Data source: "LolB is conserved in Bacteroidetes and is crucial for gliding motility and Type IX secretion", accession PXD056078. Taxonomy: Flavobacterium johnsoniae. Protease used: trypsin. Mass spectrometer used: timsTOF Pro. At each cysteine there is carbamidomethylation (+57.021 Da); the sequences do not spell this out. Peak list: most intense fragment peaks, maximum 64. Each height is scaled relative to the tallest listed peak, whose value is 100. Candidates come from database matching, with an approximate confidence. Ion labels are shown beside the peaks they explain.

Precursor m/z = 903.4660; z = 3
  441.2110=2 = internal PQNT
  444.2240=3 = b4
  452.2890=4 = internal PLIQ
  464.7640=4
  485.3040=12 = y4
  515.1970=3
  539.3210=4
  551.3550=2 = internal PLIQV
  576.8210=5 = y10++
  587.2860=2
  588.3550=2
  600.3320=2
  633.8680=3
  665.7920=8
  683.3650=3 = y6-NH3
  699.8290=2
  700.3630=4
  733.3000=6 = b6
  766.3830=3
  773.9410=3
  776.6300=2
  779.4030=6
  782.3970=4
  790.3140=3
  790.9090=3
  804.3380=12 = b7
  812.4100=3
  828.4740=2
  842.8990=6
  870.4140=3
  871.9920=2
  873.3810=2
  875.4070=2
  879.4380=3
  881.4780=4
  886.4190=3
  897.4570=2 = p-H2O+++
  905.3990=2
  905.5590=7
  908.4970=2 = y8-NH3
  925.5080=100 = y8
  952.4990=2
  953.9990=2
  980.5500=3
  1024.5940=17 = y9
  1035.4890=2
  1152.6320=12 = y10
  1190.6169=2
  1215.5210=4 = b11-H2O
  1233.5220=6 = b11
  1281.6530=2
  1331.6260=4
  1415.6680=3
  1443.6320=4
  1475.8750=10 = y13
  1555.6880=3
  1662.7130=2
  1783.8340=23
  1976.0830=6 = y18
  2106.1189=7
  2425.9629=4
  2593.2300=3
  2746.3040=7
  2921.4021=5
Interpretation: MAQICEAVENSPLIQVPQNTPQIK (highly likely)
Mods: only the fixed ones; Share of listed intensity explained: 54%; Protein match: Pyruvate kinase (SAMN05444388_101800, A0A1M5HC92); Observed mass: 2707.376 Da; Residues whose order the peaks leave open: M1-I4, C5-E6, V8-S11, P12-I14, P17-T20, P21-K24